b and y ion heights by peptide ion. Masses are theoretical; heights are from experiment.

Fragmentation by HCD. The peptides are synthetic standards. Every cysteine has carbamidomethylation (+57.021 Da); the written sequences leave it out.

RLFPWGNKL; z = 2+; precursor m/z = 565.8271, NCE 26
132.102 129 y1
260.197 264 y2
270.192 121 b2
417.261 999 b3
431.261 164 y4
617.341 52 y5
700.393 565 b5
714.393 224 y6
757.414 493 b6
871.457 993 b7
999.552 178 b8

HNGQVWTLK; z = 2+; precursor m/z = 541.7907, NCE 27
147.113 392 y1
252.109 669 b2
260.197 250 y2
361.245 201 y3
361.672 42 b6^2
412.196 102 b7^2
437.189 53 b4
536.258 213 b5
547.324 189 y4
646.392 102 y5
722.337 172 b6
823.385 241 b7
831.472 721 y7
936.469 199 b8
945.515 999 y8

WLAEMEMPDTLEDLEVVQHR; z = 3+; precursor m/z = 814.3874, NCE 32
175.119 263 y1
300.171 562 b2
312.178 215 y2
371.208 236 b3
440.236 309 y3
500.250 67 b4
539.305 383 y4
638.373 390 y5
760.333 61 b6
767.416 491 y6
775.894 999 y13^2
841.414 430 y14^2
880.500 469 y7
891.374 87 b7
905.936 103 y15^2
971.456 96 y16^2
995.527 525 y8
1071.496 113 y18^2
1124.569 482 y9
1237.654 216 y10
1338.701 224 y11
1550.781 779 y13

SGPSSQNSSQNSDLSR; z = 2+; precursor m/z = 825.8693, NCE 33
175.119 241 y1
242.114 295 b3
262.151 482 y2
329.146 273 b4
375.235 519 y3
490.262 144 y4
577.294 445 y5
691.337 541 y6
745.311 202 b8
753.843 610 y14^2
782.353 189 y15^2
819.396 270 y7
906.428 698 y8
993.460 857 y9
1107.503 999 y10
1235.561 493 y11
1322.593 396 y12
1409.625 246 y13

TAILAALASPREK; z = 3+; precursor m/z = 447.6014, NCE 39
147.113 300 y1
173.092 591 b2
265.158 51 y4^2
286.176 113 b3
308.674 29 y5^2
344.193 63 y6^2
400.735 98 y7^2
436.253 109 y8^2
471.772 74 y9^2
528.314 42 y10^2
529.309 367 y4
616.341 563 y5
687.378 999 y6
800.462 405 y7
871.500 348 y8
942.537 453 y9
1055.621 75 y10

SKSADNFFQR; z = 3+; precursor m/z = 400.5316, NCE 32
152.092 2 y2^2
175.119 485 y1
216.134 181 b2
225.627 43 y3^2
245.119 15 b5^2
299.161 17 y4^2
302.140 7 b6^2
303.178 911 y2
374.203 64 b4
450.246 999 y3
489.230 128 b5
597.314 140 y4
603.273 119 b6
711.357 16 y5
750.342 12 b7
826.384 6 y6

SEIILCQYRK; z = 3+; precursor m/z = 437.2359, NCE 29
147.113 94 y1
217.082 644 b2
303.214 53 y2
330.166 70 b3
377.687 309 y5^2
434.229 752 y6^2
466.277 92 y3
490.771 657 y7^2
547.313 546 y8^2
594.336 259 y4
611.834 31 y9^2
754.366 799 y5
867.451 999 y6
980.535 162 y7

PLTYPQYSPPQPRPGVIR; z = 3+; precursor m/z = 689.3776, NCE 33
175.119 78 y1
211.144 155 b2
312.192 182 b3
475.255 36 b4
541.346 13 y5
558.835 109 y10^2
602.352 96 y11^2
683.883 106 y12^2
747.912 65 y13^2
796.439 999 y14^2
877.970 148 y15^2
928.494 288 y16^2
985.036 40 y17^2
1116.664 11 y10

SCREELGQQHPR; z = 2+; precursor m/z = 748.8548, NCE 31
248.070 264 b2
272.172 999 y2
409.231 333 y3
613.273 440 b10^2
625.323 624 y10^2
662.256 662 b5
722.369 577 y6
835.453 841 y7
960.420 352 b8
964.496 370 y8
1093.538 568 y9
1225.538 953 b10